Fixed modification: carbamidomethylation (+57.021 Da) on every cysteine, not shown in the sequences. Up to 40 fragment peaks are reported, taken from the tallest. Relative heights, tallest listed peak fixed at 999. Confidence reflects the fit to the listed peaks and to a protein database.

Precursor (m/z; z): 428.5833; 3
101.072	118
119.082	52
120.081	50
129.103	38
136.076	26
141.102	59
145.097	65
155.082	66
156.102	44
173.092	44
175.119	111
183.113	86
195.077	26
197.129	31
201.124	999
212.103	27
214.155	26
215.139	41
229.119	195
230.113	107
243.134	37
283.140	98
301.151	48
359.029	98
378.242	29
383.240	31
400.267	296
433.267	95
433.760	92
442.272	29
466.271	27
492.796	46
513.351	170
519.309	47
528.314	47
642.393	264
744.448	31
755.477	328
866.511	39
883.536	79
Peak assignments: 201.124 a2, 755.477 y6, 400.267 y3, 642.393 y5, 229.119 b2, 513.351 y4, 101.072 Imm-Q, 175.119 y1, 230.113 internal TQ, 283.140 internal ATQ-H2O, 433.267 y7-H2O²⁺, 433.760 y7-NH3²⁺, 883.536 y7, 155.082 internal AT-H2O, 145.097 internal AT-CO, 301.151 internal ATQ, 519.309 y9-H2O²⁺, 528.314 y9²⁺, 492.796 y8²⁺, 173.092 internal AT, 215.139 internal LE-CO, 866.511 y7-NH3, 243.134 internal LE, 383.240 y3-NH3, 442.272 y7²⁺, 378.242 y6²⁺, 212.103 internal TQ-H2O
Likeliest peptide: DLATQLEIPKR 99%
Chemical formula: C56H98N16O18 | Backbone bonds with an ion: 8 of 10 | Protein match: Uncharacterized protein LOC116294664 isoform X1 (LOC116294664, A0A6P8HZX9) | Location: 433-443 | Measured neutral mass: 1282.728 Da

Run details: Organism of origin: Actinia fragacea. Experimental condition: extract: SDT buffer protein extract, trypsin digest. The protein sample was treated with trypsin for digestion. The mass spectrometer used was Q Exactive HF, with HCD as the fragmentation method.